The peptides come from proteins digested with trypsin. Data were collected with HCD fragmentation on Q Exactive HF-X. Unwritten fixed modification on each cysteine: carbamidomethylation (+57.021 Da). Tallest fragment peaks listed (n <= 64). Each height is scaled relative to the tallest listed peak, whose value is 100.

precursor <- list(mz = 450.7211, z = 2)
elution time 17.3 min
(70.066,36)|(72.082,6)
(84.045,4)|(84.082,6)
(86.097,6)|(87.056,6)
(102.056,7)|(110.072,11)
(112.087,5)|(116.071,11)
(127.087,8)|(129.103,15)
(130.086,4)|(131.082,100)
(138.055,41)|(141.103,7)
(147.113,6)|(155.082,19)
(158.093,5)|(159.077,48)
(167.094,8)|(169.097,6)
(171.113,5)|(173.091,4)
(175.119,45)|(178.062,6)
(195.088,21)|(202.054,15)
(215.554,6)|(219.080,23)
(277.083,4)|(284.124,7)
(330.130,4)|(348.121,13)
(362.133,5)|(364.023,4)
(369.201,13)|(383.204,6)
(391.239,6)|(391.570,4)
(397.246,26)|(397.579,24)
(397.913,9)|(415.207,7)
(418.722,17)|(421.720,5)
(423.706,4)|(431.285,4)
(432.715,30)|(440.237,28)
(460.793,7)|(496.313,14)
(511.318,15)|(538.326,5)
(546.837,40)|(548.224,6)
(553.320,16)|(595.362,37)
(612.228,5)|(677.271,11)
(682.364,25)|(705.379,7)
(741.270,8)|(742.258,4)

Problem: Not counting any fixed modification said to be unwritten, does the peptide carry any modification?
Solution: Yes - oxidation on M2.

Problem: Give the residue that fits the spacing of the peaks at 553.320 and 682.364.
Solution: Gap 129.044: glutamate (E), residue mass 129.043.

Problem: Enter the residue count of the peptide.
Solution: 8 amino acid residues.

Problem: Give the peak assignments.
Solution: 175.12 = y1, 440.24 = y4, 682.36 = y6, 219.08 = b2, 155.08 = b2-CH4SO, 418.72 = p-CH4SO 2+, 553.32 = y5, 369.20 = y3, 348.12 = b3, 110.07 = H immonium, 415.21 = y7 2+, 102.06 = E immonium, 284.12 = b3-CH4SO, 86.10 = L/I immonium, 383.20 = y7-CH4SO 2+, 158.09 = y1-NH3, 112.09 = R-NH3 immonium, 84.05 = E-H2O immonium

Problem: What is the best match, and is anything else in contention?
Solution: AM[Oxidation]EIAGHR
Chance of being right: 99%
Other possibilities: none

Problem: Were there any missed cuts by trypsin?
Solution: None were missed.

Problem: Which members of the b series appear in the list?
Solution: b2 and b3.

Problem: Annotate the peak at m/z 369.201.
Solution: The ion y3 accounts for m/z 369.201: the last 3 residues (GHR), charge 1+.

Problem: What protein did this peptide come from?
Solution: YbjN domain-containing protein (Esi_0133_0037, D7FJD8), residues 151 to 158.